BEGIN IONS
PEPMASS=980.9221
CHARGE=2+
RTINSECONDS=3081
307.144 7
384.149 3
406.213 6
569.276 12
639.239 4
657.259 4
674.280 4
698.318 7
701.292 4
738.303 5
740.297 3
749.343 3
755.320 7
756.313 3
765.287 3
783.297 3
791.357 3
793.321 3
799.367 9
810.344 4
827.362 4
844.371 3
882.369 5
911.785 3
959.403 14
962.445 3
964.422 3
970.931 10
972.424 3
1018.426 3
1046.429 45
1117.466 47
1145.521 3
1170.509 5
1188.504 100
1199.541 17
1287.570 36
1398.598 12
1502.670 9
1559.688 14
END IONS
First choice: ANSEGSQVAASC[+57.0215]TEYVC[+57.0215]K [99%]
Chemical formula: C78H125N23O32S2
Calculated monoisotopic mass: 1959.8302 Da
Mass error: -0.3 ppm
Bonds covered: 12 of 17
What each peak is: 307.144 y2 | 384.149 b4-H2O | 406.213 y3 | 569.276 y4 | 674.280 b7 | 698.318 y5 | 756.313 b8-NH3 | 799.367 y6 | 827.362 b9-NH3 | 844.371 b9 | 959.403 y7 | 1046.429 y8 | 1117.466 y9 | 1188.504 y10 | 1287.570 y11 | 1398.598 y12-NH3 | 1502.670 y13 | 1559.688 y14

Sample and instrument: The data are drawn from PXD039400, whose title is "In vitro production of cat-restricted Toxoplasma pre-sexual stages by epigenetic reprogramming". The study's record names Homo sapiens and Toxoplasma gondii RH. The sample: strain: RH AP2XII-1 mAID / AP2XI-2 mAID; material: infected human foreskin fibroblast cells; genotype: AP2XII-1 and AP2XI-2 conditional double knockdown (auxin-inducible degron); treatment: indole-3-acetic acid (AP2 depletion); time: 48 h; medium: DMEM with 10% fetal bovine serum. Proteins were subjected to digestion with trypsin. Run on Q Exactive HF.